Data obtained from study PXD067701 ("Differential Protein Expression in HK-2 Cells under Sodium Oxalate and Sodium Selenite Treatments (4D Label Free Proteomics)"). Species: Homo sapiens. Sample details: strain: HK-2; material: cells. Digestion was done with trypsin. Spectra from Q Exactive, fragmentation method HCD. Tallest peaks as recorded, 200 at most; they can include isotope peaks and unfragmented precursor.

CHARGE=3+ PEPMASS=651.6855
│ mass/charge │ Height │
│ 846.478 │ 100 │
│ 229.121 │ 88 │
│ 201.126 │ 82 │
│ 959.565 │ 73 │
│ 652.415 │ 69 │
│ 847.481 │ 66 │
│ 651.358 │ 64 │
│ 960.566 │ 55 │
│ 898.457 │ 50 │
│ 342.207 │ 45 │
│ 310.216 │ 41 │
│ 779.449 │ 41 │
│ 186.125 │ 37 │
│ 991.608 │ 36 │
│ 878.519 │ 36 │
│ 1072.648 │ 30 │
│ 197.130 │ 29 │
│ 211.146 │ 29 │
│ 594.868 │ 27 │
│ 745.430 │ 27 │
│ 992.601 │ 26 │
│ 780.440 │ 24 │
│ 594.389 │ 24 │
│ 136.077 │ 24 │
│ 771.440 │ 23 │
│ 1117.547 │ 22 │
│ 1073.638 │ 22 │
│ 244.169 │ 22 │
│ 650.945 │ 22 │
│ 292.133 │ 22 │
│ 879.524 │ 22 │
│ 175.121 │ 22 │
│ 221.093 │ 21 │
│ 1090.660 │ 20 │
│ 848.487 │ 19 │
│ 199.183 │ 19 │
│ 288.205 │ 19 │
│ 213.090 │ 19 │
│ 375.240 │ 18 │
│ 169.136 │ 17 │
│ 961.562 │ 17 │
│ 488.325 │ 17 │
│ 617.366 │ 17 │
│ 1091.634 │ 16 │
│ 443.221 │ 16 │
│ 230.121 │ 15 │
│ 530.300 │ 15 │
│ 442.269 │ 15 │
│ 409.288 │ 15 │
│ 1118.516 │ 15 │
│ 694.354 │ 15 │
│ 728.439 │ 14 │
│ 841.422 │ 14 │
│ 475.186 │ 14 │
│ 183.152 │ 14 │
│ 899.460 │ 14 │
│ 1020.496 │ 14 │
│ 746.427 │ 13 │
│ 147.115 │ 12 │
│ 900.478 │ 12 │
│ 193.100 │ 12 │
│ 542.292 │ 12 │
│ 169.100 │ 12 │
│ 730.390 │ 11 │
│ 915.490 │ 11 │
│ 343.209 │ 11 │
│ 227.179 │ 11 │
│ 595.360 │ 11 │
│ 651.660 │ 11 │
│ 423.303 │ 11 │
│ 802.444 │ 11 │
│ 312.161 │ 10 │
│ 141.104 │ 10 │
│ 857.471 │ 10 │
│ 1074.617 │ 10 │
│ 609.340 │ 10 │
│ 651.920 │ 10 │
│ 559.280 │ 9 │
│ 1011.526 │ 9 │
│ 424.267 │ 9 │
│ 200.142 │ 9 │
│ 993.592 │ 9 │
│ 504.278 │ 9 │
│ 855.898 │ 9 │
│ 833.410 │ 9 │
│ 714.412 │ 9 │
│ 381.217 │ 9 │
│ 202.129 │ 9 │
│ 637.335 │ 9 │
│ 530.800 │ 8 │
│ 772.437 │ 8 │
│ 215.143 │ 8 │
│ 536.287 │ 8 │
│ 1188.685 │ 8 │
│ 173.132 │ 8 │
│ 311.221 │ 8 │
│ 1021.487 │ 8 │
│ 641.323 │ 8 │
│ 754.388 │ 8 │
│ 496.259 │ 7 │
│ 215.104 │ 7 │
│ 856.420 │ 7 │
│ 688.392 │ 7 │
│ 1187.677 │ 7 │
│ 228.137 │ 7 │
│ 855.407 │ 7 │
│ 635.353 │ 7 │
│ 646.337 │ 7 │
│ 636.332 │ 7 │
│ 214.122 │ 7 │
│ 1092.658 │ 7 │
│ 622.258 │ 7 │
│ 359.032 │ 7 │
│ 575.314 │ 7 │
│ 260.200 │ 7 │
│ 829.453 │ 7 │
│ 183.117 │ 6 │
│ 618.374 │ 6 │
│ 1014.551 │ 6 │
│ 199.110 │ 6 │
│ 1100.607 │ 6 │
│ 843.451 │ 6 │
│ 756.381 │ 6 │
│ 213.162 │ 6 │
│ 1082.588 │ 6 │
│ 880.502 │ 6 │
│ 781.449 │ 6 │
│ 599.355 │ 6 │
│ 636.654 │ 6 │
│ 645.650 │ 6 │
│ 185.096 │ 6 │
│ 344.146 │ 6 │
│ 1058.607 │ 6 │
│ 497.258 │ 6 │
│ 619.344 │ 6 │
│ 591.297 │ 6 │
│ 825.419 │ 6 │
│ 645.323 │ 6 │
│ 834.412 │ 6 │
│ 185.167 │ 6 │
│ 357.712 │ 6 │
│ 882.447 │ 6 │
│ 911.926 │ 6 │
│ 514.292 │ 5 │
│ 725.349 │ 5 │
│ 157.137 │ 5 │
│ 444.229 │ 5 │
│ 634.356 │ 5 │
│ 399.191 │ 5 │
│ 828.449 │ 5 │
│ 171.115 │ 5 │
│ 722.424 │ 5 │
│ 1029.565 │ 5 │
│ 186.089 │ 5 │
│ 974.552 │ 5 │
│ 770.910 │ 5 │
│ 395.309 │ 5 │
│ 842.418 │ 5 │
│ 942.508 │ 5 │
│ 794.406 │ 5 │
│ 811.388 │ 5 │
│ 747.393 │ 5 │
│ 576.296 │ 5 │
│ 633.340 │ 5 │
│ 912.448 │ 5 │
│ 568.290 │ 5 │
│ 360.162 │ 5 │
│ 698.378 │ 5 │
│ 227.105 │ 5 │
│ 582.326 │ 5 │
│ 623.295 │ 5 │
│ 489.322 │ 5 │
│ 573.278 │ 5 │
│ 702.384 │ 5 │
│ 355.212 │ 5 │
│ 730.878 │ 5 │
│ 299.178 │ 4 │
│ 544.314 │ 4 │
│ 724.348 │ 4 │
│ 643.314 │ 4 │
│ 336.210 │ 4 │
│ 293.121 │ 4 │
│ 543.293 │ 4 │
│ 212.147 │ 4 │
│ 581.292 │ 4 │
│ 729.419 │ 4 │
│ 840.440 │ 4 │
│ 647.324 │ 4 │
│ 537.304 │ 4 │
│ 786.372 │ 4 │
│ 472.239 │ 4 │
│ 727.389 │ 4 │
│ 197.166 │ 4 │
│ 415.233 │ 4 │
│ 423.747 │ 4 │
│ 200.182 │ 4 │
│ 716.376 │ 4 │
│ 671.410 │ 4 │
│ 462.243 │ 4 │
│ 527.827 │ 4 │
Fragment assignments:
| m/z | ion |
|---|---|
| 147.115 | y_1 |
| 215.104 | b_2 |
| 260.200 | y_2 |
| 357.712 | y_6++ |
| 443.221 | b_4 |
| 488.325 | y_4 |
| 514.292 | a_5 |
| 542.292 | b_5 |
| 543.293 | b_5 iso1 |
| 599.355 | y_5-H2O |
| 617.366 | y_5 |
| 618.374 | y_5 iso1 |
| 714.412 | y_6 |
| 747.393 | y_14-NH3++ |
| 771.440 | y_7 |
| 772.437 | y_7 iso1 |
| 900.478 | y_8 |
| 1082.588 | y_10-H2O |
| 1100.607 | y_10 |
Peptide candidates:
* VDVEVPDVSLEGPEGK[Carbamyl]LK | 0.35
Observed mass: 1952.035 Da